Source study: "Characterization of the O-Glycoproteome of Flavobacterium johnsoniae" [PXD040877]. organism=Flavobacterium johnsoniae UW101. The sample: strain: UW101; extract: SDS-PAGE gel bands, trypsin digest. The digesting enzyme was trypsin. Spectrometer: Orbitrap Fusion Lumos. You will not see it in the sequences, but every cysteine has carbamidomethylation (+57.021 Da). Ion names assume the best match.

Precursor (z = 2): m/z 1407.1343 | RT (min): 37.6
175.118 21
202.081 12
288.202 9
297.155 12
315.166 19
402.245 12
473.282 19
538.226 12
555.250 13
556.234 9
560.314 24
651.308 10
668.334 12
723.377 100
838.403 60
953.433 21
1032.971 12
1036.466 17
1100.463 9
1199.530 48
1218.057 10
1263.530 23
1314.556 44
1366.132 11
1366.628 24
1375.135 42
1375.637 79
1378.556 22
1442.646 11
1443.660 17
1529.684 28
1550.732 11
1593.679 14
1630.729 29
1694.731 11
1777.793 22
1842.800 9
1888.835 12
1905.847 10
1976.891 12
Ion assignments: 175.118 is y1; 288.202 is y2; 402.245 is y3; 473.282 is y4; 560.314 is y5; 723.377 is y6; 838.403 is y7; 953.433 is y8; 1100.463 is y9; 1263.530 is y10; 1378.556 is y11; 1593.679 is y13; 1694.731 is y14; 202.081 is b2; 315.166 is b3; 1550.732 is b15; 1036.466 is y9-CH4SO; 1199.530 is y10-CH4SO; 1314.556 is y11-CH4SO; 1442.646 is y12-CH4SO; 1529.684 is y13-CH4SO; 1630.729 is y14-CH4SO; 1777.793 is y15-CH4SO; 1905.847 is y16-CH4SO; 1976.891 is y17-CH4SO; 297.155 is b3-H2O; 555.250 is b6-H2O; 556.234 is b6-NH3; 668.334 is b7-H2O; 1375.135 is parent-CH4SO^2; 1375.637 is parent-CH4SO^2 M+1; 1443.660 is y12-CH4SO M+1
Top hit: NSLNGSLSAQFTSKDYM(ox)DDYSANLR 99%
Elemental formula: C118H181N33O45S; Monoisotopic mass: 2812.2610 Da; Precursor mass error: -2.5 ppm; Share of listed intensity explained: 89%; Cleavages seen: 15 of 24; Protein match: RND efflux system, outer membrane lipoprotein, NodT family (Fjoh_3226, A5FEY6); Organism: Flavobacterium johnsoniae; Neutral mass: 2812.254 Da